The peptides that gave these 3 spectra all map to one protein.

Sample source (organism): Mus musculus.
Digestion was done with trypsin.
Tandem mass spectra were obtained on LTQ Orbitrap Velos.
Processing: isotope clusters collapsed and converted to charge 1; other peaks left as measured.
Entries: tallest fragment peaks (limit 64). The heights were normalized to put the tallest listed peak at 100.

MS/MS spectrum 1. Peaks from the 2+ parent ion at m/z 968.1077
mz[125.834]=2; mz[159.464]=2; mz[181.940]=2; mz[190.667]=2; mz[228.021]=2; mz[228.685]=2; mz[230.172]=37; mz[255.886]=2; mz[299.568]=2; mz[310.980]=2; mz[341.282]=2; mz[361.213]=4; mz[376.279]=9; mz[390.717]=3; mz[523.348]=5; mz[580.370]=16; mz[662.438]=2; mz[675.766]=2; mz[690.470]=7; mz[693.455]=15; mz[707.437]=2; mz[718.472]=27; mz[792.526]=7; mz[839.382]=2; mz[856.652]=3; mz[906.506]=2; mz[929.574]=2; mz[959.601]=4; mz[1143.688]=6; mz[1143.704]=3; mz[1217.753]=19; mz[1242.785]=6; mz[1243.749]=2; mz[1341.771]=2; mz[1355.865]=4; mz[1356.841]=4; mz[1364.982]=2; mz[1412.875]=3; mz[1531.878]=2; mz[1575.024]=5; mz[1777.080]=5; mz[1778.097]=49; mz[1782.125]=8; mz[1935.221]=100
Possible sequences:
#1 [+229.1629]-MK[+229.1629]PNTLVLGFK[+229.1629] (confidence 0.99)
Peak identities:
precursor	1935.221
whole tag	230.172
b(2)	718.472
y(9)	1217.753
y(3)	580.370
y(4)	693.455
y(1)	376.279
y(5)	792.526
a(2)	690.470
b(7)	1242.785
y(2)	523.348
y(10)	1575.024
b(8)	1355.865
b(1)	361.213
precursor-17(2+)	959.601
b(6)	1143.704
b(9)	1412.875
b(4)	929.574

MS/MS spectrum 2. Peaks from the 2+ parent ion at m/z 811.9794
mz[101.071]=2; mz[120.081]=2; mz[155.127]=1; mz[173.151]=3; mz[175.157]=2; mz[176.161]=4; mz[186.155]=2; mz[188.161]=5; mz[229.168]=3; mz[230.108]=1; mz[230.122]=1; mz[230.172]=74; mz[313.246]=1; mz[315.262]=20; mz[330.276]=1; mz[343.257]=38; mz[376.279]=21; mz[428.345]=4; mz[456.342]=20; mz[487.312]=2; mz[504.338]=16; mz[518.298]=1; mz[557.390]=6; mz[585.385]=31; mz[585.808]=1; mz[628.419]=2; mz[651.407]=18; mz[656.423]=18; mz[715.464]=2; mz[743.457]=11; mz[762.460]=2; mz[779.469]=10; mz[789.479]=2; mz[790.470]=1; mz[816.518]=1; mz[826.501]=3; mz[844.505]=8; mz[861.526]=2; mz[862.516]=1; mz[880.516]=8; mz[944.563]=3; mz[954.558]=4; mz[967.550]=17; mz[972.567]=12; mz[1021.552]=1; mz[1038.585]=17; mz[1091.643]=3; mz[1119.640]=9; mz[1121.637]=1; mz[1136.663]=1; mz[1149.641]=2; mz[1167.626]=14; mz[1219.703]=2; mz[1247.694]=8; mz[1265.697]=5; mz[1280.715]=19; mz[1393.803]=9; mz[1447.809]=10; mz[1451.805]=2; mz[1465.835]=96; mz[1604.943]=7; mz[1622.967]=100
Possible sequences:
#1 [+229.1629]-LLEASTQFQK[+229.1629] (confidence 0.99)
Peak identities:
precursor	1622.967
whole tag	230.172
b(1)	343.257
b(3)	585.385
y(1)	376.279
a(1)	315.262
b(2)	456.342
y(9)	1280.715
b(4)	656.423
y(3)	651.407
y(7)	1038.585
y(6)	967.550
y(2)	504.338
y(8)	1167.626
b(7)	972.567
b(5)	743.457
y(4)	779.469
b(8)	1119.640
y(5)	880.516
b(6)	844.505
b(9)	1247.694
a(3)	557.390
b(7)-18	954.558
a(2)	428.345
a(7)	944.563
b(6)-18	826.501
a(8)	1091.643
a(5)	715.464
y(2)-17	487.312
imm F	120.081
a(9)	1219.703
imm Q	101.071
y(7)-17	1021.552

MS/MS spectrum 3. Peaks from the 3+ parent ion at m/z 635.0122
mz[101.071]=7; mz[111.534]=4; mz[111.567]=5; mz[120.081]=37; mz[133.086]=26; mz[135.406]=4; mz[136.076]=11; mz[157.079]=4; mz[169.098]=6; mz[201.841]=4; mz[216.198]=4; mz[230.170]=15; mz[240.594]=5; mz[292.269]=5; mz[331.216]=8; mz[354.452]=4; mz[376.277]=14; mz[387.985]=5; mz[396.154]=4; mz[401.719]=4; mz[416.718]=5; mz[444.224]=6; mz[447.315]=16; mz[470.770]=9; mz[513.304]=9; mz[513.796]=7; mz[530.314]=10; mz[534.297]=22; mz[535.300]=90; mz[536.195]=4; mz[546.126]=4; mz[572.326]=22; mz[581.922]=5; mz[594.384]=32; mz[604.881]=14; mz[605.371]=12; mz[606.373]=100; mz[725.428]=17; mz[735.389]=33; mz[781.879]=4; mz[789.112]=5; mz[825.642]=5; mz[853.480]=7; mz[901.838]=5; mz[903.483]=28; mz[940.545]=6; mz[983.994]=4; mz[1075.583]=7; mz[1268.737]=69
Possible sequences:
#1 [+229.1629]-DNIYPAFQMFAK[+229.1629] (confidence 0.99)
Peak identities:
imm F	120.081
b(4)	735.389
y(3)	594.384
b(6)	903.483
b(3)	572.326
y(4)	725.428
y(2)	447.315
whole tag	230.170
y(1)	376.277
imm Y	136.076
imm Q	101.071
y(5)	853.480
internal-PAFQ	444.224

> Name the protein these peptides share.
Solute carrier family 12 member 2 (Slc12a2, P55012).

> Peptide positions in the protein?
DNIYPAFQMFAK (625-636), MKPNTLVLGFK (872-882), LLEASTQFQK (1001-1010).

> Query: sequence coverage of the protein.
They cover 3% of the protein, 33 of its 1205 residues.